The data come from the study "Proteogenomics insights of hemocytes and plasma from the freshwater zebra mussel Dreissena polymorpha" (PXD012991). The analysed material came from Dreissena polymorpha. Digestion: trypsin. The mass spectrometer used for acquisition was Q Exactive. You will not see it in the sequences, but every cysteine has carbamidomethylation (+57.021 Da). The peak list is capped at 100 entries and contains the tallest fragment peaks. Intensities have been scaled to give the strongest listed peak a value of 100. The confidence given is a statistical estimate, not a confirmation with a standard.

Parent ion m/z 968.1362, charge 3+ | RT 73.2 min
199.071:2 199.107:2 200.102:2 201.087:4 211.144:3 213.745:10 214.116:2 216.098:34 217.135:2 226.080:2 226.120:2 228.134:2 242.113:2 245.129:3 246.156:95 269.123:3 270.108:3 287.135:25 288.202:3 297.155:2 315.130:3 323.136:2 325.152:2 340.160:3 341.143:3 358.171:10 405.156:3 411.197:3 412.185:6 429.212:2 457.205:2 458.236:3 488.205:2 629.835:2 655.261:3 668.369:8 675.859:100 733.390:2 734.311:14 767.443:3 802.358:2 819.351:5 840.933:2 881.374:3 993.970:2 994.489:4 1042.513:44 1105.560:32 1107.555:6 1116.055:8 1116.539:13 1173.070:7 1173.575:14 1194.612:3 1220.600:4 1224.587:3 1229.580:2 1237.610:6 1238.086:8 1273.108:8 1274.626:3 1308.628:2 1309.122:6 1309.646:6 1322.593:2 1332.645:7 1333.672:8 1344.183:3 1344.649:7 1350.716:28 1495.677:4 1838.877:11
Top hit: SQAAAENFPFCTIDPNESRVPIPDAR
Chance of being right: 0.99
Modifications: only the fixed ones
Elemental formula: C125H192N36O42S
Calculated mass: 2901.3716 Da
Explained intensity: 72%
Organism: Dreissena polymorpha
Order taken from the database: S1-Q2, P9-D14, P15-R19, P21-I22, P23-D24, A25-R26
Annotated peaks: 199.071 -> b_2-NH3; 200.102 -> internal QA; 201.087 -> internal AE; 211.144 -> internal PI; 214.116 -> internal AAA; 216.098 -> b_2; 217.135 -> internal FP-CO; 245.129 -> internal FP; 246.156 -> y_2; 269.123 -> b_3-H2O; 270.108 -> b_3-NH3; 287.135 -> b_3; 315.130 -> internal AEN; 340.160 -> b_4-H2O; 341.143 -> b_4-NH3; 358.171 -> b_4; 405.156 -> internal PFC; 411.197 -> b_5-H2O; 412.185 -> b_5-NH3; 429.212 -> b_5; 458.236 -> y_4; 655.261 -> b_7-NH3; 668.369 -> y_6; 675.859 -> y_12++; 767.443 -> y_7; 819.351 -> b_8; 1042.513 -> y_18++; 1116.055 -> y_19++; 1173.070 -> y_20++; 1173.575 -> y_20++ iso1; 1237.610 -> y_21++; 1273.108 -> y_22++; 1308.628 -> y_23++; 1309.122 -> y_23++ iso1; 1333.672 -> y_12-NH3; 1350.716 -> y_12